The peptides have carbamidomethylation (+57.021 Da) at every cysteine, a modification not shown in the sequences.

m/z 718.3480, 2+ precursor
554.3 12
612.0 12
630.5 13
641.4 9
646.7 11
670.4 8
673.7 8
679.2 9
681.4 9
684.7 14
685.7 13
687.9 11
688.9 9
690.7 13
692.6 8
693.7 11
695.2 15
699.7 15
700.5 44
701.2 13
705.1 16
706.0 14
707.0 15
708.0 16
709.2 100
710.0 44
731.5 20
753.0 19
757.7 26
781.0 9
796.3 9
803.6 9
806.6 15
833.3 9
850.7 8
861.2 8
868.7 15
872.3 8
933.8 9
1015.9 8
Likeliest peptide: SGIYFHTPEQEK (prob. 90%)
Modifications: none; Theoretical neutral mass: 1434.6779 Da; Explained intensity: 30%; Backbone bonds with an ion: 5 of 11; Neutral mass: 1434.681 Da; Residues the ladder does not order: S1-G2, I3-Y4, P8-K12
Fragment matches: 630.5 = y5, 731.5 = y6, 868.7 = y7, 1015.9 = y8, 646.7 = y10++, 806.6 = b7, 850.7 = y7-H2O, 709.2 = prec-H2O++

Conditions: Taxonomy: Selaginella moellendorffii. Sample conditions: run type: fraction series; material: green tissue; extract: native protein extract, size exclusion chromatography; fraction: SEC fraction 30. Protease: trypsin. Acquisition instrument: Orbitrap Fusion Lumos. MS2 resolution: low (0.5 m/z tolerance).